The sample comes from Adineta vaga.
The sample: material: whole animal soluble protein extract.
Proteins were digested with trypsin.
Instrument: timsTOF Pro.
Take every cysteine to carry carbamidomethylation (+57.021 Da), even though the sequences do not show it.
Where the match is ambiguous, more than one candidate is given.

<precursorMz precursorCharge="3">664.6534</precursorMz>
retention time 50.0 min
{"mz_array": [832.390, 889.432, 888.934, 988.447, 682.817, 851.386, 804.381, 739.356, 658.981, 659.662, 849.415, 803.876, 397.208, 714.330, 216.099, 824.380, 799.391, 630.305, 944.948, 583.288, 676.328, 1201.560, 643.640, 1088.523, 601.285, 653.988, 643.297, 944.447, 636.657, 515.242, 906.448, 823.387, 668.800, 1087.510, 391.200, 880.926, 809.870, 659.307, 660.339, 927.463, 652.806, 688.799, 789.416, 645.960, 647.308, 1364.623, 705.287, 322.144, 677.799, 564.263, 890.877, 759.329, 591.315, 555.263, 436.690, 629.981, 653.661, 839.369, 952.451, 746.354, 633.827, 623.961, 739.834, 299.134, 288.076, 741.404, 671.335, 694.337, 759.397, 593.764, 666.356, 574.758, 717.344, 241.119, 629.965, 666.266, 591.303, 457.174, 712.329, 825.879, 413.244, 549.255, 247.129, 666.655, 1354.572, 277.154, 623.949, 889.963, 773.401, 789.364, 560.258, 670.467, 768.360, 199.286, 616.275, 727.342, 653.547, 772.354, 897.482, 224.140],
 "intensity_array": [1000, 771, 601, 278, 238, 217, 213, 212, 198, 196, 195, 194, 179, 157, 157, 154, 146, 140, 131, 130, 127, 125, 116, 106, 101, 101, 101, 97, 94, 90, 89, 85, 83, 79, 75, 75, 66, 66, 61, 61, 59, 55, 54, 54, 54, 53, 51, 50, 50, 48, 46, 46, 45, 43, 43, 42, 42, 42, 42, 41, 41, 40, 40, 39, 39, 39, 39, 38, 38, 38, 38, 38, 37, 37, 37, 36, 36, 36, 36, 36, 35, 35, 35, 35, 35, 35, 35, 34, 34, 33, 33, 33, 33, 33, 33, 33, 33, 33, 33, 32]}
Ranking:
- SQIGELYNVHHMWSYK (confidence 0.99)
PTMs: none
Monoisotopic mass: 1990.9360 Da
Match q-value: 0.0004
Measured neutral mass: 1990.938 Da
Specificity: one end was not made by the enzyme
Assignments:
397.208 y3+
583.288 y4+
714.330 y5+
851.386 y6+
988.447 y7+
1087.510 y8+
1201.560 y9+
601.285 y9++
1364.623 y10+
682.817 y10++
739.356 y11++
803.876 y12++
832.390 y13++
555.263 y13+++
888.934 y14++
216.099 b2+
515.242 b5+
823.387 y13-H2O++
944.447 y15-NH3++
789.364 b13-H2O++
658.981 precursor-NH3+++
277.154 int LY
391.200 int LYN
804.381 y12++ 13C
889.432 y14++ 13C
944.948 y15-NH3++ 13C
1088.523 y8+ 13C